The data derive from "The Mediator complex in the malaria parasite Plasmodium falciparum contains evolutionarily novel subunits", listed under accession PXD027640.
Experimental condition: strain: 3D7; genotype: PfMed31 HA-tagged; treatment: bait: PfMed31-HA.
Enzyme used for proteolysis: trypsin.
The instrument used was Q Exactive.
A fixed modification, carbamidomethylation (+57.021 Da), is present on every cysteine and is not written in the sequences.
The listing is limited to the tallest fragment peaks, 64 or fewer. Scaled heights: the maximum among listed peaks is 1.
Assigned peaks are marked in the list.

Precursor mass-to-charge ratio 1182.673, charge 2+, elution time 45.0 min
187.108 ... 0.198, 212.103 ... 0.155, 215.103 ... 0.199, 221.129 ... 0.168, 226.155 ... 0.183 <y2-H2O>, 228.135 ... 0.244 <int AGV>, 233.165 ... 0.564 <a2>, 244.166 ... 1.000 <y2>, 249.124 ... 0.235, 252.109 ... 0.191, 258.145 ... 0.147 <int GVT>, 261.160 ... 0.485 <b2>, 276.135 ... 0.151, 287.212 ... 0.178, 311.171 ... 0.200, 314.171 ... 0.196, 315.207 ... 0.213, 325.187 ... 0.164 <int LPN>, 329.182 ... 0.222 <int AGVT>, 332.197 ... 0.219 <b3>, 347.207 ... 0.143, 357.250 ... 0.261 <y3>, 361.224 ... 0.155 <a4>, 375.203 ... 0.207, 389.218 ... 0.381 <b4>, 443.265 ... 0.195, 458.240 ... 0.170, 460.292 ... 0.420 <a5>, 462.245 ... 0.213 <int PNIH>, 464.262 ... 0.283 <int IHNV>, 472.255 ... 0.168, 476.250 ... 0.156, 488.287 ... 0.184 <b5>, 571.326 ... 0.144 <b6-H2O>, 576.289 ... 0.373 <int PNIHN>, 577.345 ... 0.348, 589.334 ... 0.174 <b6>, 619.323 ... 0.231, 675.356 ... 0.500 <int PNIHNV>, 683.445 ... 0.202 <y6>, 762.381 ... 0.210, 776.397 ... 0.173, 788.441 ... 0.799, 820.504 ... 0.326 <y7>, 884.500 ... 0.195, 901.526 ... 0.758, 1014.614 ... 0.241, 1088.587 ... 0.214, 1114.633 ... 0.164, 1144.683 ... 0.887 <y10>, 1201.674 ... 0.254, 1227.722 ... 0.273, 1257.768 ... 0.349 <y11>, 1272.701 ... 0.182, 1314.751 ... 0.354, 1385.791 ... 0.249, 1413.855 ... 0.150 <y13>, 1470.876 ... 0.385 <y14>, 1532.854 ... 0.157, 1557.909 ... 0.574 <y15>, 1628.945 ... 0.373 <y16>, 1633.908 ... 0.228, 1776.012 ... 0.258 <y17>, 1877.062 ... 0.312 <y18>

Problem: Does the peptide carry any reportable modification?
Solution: Negative.

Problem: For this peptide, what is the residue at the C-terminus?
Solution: Lysine [K].

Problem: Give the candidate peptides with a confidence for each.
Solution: FLAGVTFASGGVLPNIHNVLLPK - almost certain

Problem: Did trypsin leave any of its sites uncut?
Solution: Count: 0.

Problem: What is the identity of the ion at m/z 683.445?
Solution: m/z 683.445 is y6: the last 6 residues (NVLLPK), charge 1+.